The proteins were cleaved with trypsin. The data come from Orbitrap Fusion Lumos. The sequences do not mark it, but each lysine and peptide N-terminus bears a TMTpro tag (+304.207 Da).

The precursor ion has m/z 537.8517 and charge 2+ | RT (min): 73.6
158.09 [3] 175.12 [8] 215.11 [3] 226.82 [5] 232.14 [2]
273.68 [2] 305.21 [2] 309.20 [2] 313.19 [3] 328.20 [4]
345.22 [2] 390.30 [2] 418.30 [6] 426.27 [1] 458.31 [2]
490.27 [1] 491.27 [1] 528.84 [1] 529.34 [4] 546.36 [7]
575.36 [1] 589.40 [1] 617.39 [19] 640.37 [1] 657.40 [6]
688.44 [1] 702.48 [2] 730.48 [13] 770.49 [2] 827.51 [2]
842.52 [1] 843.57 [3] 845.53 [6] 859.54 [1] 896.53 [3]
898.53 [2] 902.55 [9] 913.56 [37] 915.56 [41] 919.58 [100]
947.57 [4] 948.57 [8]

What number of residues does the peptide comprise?
7 amino acid residues.

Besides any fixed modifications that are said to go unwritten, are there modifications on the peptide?
No.

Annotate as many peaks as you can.
ion	m/z
y1	175.12
y2	232.14
y3	345.22
y4	458.31
y5	529.34
y6	657.40
b1	418.30
b2	546.36
b3	617.39
b4	730.48
b5	843.57
y1-NH3	158.09
y2-NH3	215.11
y3-NH3	328.20
y6-NH3	640.37
a1	390.30
a3	589.40
a4	702.48
prec-H2O²⁺	528.84
int QAL	313.19
int QALL	426.27
intact tag	305.21

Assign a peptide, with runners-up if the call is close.
LQALLGR
ID confidence: 0.99
Other contenders: none close

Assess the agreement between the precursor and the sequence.
Calculated m/z: 537.8514; error: +0.6 ppm.

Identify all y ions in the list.
y1, y2, y3, y4, y5 and y6.

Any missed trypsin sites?
No missed cleavages.

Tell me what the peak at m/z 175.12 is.
What appears at m/z 175.12 is y1, namely the last residue (R), charge 1+.